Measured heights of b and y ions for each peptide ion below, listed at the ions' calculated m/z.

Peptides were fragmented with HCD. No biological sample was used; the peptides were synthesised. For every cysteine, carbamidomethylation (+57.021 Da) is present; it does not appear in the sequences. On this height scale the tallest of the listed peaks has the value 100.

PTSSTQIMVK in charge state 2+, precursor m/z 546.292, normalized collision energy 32
147.1128|40.0 "y_1"
199.1077|52.0 "b_2"
246.1812|22.0 "y_2"
286.1397|5.0 "b_3"
373.1718|2.0 "b_4"
377.2217|26.0 "y_3"
490.3058|14.0 "y_4"
497.7655|2.0 "y_9++"
602.2780|14.0 "b_6"
618.3643|4.0 "y_5"
715.3621|16.0 "b_7"
719.4120|15.0 "y_6"
806.4440|22.0 "y_7"
893.4761|100.0 "y_8"
945.4710|2.0 "b_9"
994.5237|82.0 "y_9"

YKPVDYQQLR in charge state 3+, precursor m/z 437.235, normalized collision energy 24
175.1190|17.0 "y_1"
208.6344|1.0 "y_3++"
272.6637|4.0 "y_4++"
288.2030|27.0 "y_2"
292.1656|22.0 "b_2"
302.1605|11.0 "b_5++"
354.1954|10.0 "y_5++"
383.6921|6.0 "b_6++"
416.2616|100.0 "y_3"
447.7214|4.0 "b_7++"
461.2431|1.0 "y_7++"
488.2867|4.0 "b_4"
509.7694|26.0 "y_8++"
544.3202|52.0 "y_4"
573.8170|11.0 "y_9++"
603.3137|35.0 "b_5"
707.3835|13.0 "y_5"
766.3770|7.0 "b_6"
822.4105|11.0 "y_6"
894.4356|2.0 "b_7"
921.4789|3.0 "y_7"

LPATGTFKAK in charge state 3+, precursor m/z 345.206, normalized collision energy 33
147.1128|58.0 "y_1"
211.1441|8.0 "b_2"
218.1499|75.0 "y_2"
247.1603|9.0 "y_4++"
297.6841|5.0 "y_5++"
326.1949|4.0 "y_6++"
346.2449|70.0 "y_3"
376.7187|26.0 "y_7++"
412.2372|14.0 "y_8++"
460.7636|10.0 "y_9++"
493.3133|58.0 "y_4"
594.3610|30.0 "y_5"
651.3824|100.0 "y_6"
752.4301|76.0 "y_7"
823.4672|57.0 "y_8"

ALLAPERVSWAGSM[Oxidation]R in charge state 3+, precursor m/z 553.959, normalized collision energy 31
175.1190|2.0 "y_1"
185.1284|40.0 "b_2"
298.2125|23.0 "b_3"
369.2496|4.0 "b_4"
466.2079|6.0 "y_4"
533.2665|3.0 "y_9++"
537.2449|4.0 "y_5"
597.7878|2.0 "y_10++"
646.3142|100.0 "y_11++"
681.8328|67.0 "y_12++"
723.3243|1.0 "y_6"
738.3748|80.0 "y_13++"
794.9169|1.0 "y_14++"

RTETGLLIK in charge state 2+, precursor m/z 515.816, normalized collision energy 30
147.1128|42.0 "y_1"
260.1969|25.0 "y_2"
329.6796|4.0 "b_6++"
373.2809|5.0 "y_3"
386.2216|3.0 "b_7++"
387.1987|3.0 "b_3"
545.2678|11.0 "b_5"
644.4341|1.0 "y_6"
658.3519|56.0 "b_6"
771.4359|100.0 "b_7"
874.5244|2.0 "y_8"
884.5200|39.0 "b_8"

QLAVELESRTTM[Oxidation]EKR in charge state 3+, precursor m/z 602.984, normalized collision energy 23
175.1190|5.0 "y_1"
242.1499|20.0 "b_2"
303.2139|6.0 "y_2"
313.1870|6.0 "b_3"
412.2554|4.0 "b_4"
512.7639|16.0 "y_8++"
577.2852|20.0 "y_9++"
633.8271|32.0 "y_10++"
698.3484|100.0 "y_11++"
747.8827|38.0 "y_12++"
783.4012|95.0 "y_13++"
839.9432|8.0 "y_14++"

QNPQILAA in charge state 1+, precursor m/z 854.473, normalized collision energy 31
243.1088|76.4 "b_2"
340.1616|100.0 "b_3"
468.2201|96.4 "b_4"
581.3042|65.5 "b_5"
612.3715|96.4 "y_6"
694.3882|23.6 "b_6"
765.4254|18.2 "b_7"

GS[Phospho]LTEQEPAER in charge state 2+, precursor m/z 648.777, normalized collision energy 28
175.1190|11.0 "y_1"
304.1616|3.0 "y_2"
375.1987|4.0 "y_3"
472.2514|100.0 "y_4"
480.2251|6.0 "y_8++"
536.7671|3.0 "y_9++"
601.2940|53.0 "y_5"
729.3526|74.0 "y_6"
858.3952|73.0 "y_7"
959.4429|72.0 "y_8"

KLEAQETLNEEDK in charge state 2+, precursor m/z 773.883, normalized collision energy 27
147.1128|39.6 "y_1"
242.1863|31.0 "b_2"
262.1397|72.4 "y_2"
371.2289|37.9 "b_3"
391.1823|27.6 "y_3"
442.2660|25.9 "b_4"
514.2745|5.2 "b_9++"
520.2249|17.2 "y_4"
570.3246|20.7 "b_5"
578.7958|6.9 "b_10++"
634.2679|37.9 "y_5"
699.3672|29.3 "b_6"
700.8306|3.4 "b_12++"
709.8359|6.9 "y_12++"
747.3519|29.3 "y_6"
800.4149|13.8 "b_7"
848.3996|51.7 "y_7"
913.4989|25.9 "b_8"
977.4422|51.7 "y_8"
1027.5419|15.5 "b_9"
1105.5007|36.2 "y_9"
1156.5845|24.1 "b_10"
1176.5378|77.6 "y_10"
1285.6271|34.5 "b_11"
1305.5804|100.0 "y_11"
1400.6539|39.6 "b_12"
1418.6646|67.2 "y_12"

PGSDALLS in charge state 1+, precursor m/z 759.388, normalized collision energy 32
155.0815|9.2 "b_2"
242.1135|26.5 "b_3"
357.1405|95.9 "b_4"
428.1776|100.0 "b_5"
541.2617|95.9 "b_6"
654.3457|32.6 "b_7"